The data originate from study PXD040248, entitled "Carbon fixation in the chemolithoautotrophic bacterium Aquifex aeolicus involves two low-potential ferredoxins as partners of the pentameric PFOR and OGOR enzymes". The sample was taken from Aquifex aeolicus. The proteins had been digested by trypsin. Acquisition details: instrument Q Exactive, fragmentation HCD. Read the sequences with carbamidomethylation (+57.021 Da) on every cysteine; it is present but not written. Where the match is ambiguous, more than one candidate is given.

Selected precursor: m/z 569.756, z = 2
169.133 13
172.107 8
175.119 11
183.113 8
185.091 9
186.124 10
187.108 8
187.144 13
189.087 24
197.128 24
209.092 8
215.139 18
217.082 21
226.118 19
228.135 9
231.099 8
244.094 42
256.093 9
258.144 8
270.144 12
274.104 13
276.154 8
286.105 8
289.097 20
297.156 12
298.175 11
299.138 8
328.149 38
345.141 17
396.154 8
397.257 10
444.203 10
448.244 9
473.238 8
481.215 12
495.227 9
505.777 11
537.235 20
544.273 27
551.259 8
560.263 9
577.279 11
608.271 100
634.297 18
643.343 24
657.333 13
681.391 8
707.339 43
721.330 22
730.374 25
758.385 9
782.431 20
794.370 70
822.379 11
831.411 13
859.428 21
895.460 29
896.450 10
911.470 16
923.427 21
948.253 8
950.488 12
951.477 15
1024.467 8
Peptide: AGDTSVANM[Oxidation]EK [confident, 99%]
Modifications: oxidation on M9 | Chemical formula: C44H75N13O20S | Intensity explained: 38% | Backbone bonds with an ion: 6 of 10 | Species: Aquifex aeolicus
Ions assigned:
| m/z | ion |
|---|---|
| 244.09 | b3 |
| 256.09 | internal GDT-H2O |
| 258.14 | y2-H2O |
| 274.10 | internal GDT |
| 276.15 | y2 |
| 345.14 | b4 |
| 473.24 | y4-CH4SO |
| 537.24 | y4 |
| 544.27 | y5-CH4SO |
| 608.27 | y5 |
| 643.34 | y6-CH4SO |
| 707.34 | y6 |
| 730.37 | y7-CH4SO |
| 794.37 | y7 |